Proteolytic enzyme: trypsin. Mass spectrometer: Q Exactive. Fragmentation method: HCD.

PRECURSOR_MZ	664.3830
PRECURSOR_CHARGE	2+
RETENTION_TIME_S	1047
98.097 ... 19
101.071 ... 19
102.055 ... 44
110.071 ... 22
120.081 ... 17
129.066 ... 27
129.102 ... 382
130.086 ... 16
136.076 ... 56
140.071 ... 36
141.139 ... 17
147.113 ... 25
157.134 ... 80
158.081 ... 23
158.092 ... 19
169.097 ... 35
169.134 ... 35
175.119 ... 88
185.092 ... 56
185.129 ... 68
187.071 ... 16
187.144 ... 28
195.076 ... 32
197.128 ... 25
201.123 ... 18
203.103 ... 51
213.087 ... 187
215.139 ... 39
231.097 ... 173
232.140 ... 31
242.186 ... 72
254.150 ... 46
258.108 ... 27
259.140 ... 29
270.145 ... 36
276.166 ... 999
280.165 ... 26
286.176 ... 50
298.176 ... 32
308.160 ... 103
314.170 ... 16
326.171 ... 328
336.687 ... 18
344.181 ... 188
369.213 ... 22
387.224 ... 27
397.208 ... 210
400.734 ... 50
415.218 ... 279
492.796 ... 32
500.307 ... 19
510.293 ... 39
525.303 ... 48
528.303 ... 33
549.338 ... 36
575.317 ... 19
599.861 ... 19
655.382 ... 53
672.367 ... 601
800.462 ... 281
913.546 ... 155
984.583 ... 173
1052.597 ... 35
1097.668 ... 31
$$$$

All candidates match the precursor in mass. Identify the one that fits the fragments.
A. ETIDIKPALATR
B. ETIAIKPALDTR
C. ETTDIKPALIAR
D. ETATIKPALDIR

The peptide is ETIAIKPALDTR (B). Looking at matched b and y ions, we get 10 for A, 18 for B, 5 for C and 5 for D.

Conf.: 99%
Peak assignments:
| m/z | ion |
|---|---|
| 175.119 | y1 |
| 276.166 | y2 |
| 575.317 | y5 |
| 672.367 | y6 |
| 336.687 | y6^2 |
| 800.462 | y7 |
| 400.734 | y7^2 |
| 913.546 | y8 |
| 984.583 | y9 |
| 492.796 | y9^2 |
| 1097.668 | y10 |
| 549.338 | y10^2 |
| 599.861 | y11^2 |
| 231.097 | b2 |
| 344.181 | b3 |
| 415.218 | b4 |
| 528.303 | b5 |
| 1052.597 | b10 |
| 158.092 | y1-NH3 |
| 259.140 | y2-NH3 |
| 213.087 | b2-H2O |
| 326.171 | b3-H2O |
| 397.208 | b4-H2O |
| 510.293 | b5-H2O |
| 102.055 | a1 |
| 203.103 | a2 |
| 387.224 | a4 |
| 500.307 | a5 |
| 655.382 | precursor-H2O^2 |
| 157.134 | int(IA-CO) |
| 169.097 | int(PA) |
| 185.129 | int(IA) |
| 187.144 | int(TI-CO) |
| 197.128 | int(TI-H2O) |
| 215.139 | int(TI) |
| 242.186 | int(IK) |
| 286.176 | int(TIA) |